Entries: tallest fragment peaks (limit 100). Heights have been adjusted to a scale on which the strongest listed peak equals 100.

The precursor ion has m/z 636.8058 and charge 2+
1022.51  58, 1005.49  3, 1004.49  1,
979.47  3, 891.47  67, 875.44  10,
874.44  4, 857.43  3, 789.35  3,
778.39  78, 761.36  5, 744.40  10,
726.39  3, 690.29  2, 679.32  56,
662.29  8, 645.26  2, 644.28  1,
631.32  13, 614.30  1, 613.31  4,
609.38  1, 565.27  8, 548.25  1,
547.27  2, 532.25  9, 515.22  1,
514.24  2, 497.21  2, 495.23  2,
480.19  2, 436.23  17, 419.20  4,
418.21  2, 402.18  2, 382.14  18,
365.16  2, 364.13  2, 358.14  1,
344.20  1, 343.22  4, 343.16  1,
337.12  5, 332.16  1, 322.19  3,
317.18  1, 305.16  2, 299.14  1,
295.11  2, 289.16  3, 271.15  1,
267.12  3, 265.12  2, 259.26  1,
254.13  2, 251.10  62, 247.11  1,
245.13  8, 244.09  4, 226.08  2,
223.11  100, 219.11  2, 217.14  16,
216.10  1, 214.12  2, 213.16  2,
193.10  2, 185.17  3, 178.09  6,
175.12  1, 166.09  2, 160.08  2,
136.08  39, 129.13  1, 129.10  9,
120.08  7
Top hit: SYMLVNENRF 0.99
Modified residues: none
Chemical formula: C56H85N15O17S
Calculated mass: 1271.5969 Da
Precursor mass error: +0.1 ppm
Cleavages seen: 8 of 9
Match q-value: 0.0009
Source protein: Protein LDOC1 (LDOC1, O95751)
Residues: 73-82
Species: Homo sapiens
Neutral mass: 1271.597 Da
Residues the ladder does not order: S1-Y2
Peak identities: a2 223.11; y6 778.39; y7 891.47; b2 251.10; y8 1022.51; y5 679.32; Imm-Y 136.08; b3 382.14; y3 436.23; int(ML-CO) 217.14; int(ML) 245.13; y4 565.27; y5-NH3 662.29; Imm-F 120.08; y6-NH3 761.36; int(NE) 244.09; y7-NH3 874.44; y3-NH3 419.20; y8-NH3 1005.49; int(LV-CO) 185.17; int(YM-CO) 267.12; y2 322.19; int(YM) 295.11; int(NENR) 514.24; b3-H2O 364.13; y4-H2O 547.27; y1 166.09; int(LV) 213.16; b4 495.23; y2-NH3 305.16; int(VN) 214.12; int(NE-H2O) 226.08; int(MLV) 344.20; y4-NH3 548.25; int(NE-CO) 216.10; int(NEN) 358.14; int(VNE) 343.16; int(NR) 271.15; y8-H2O 1004.49

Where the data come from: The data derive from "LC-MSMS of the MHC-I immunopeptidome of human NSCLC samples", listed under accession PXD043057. organism=Homo sapiens. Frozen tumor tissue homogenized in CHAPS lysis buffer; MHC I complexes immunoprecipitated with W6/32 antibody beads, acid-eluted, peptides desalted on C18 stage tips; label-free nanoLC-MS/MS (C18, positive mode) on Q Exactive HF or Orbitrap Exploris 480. Recorded for this sample: material: lung tumor tissue; clinical group: non-small cell lung carcinoma; extract: MHC class I immunoprecipitation (W6/32), eluted peptides. Protease digestion: not performed.